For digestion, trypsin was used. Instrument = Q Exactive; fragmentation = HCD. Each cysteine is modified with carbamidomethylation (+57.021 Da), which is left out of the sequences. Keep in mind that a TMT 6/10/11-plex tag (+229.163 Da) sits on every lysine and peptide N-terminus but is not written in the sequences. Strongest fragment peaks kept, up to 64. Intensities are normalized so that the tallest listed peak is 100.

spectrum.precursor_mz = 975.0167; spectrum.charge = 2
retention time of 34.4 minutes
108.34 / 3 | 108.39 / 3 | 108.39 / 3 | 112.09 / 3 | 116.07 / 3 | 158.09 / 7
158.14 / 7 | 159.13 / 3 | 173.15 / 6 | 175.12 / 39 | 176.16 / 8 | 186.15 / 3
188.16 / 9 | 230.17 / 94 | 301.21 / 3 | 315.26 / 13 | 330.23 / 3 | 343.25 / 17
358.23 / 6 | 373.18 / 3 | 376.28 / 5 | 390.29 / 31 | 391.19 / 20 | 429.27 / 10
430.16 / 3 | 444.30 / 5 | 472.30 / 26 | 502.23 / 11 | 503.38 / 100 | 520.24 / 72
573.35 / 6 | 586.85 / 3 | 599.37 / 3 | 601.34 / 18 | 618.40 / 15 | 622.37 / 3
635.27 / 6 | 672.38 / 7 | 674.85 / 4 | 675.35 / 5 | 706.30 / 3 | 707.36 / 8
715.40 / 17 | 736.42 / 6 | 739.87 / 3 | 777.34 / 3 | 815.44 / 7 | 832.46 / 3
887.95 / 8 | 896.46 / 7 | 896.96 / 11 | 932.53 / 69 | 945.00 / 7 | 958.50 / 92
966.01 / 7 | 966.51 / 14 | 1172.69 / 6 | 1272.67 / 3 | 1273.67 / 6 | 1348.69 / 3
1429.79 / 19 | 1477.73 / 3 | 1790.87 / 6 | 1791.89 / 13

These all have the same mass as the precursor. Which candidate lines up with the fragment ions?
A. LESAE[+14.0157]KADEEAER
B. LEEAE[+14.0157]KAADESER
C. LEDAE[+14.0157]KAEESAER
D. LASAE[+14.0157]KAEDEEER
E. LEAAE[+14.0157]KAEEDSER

Choice B, LEEAE[+14.0157]KAADESER. Matched fragment ions of the b and y series: 5 for A, 19 for B, 5 for C, 3 for D and 7 for E.

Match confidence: probable, 90%
Explained peaks: 112.09 imm(R-NH3); 158.09 y1-NH3+; 175.12 y1+; 230.17 tag ion; 315.26 a1+; 343.25 b1+; 373.18 y3-H2O+; 391.19 y3+; 444.30 a2+; 472.30 b2+; 502.23 y4-H2O+; 520.24 y4+; 573.35 a3+; 586.85 b6++; 601.34 b3+; 622.37 b7++; 635.27 y5+; 672.38 b4+; 674.85 y10++; 675.35 y10++ 13C; 706.30 y6+; 715.40 b9++; 777.34 y7+; 815.44 b5+; 966.01 precursor-H2O++; 966.51 precursor-NH3++; 1172.69 b6+; 1348.69 y10+; 1429.79 b9+; 1477.73 y11+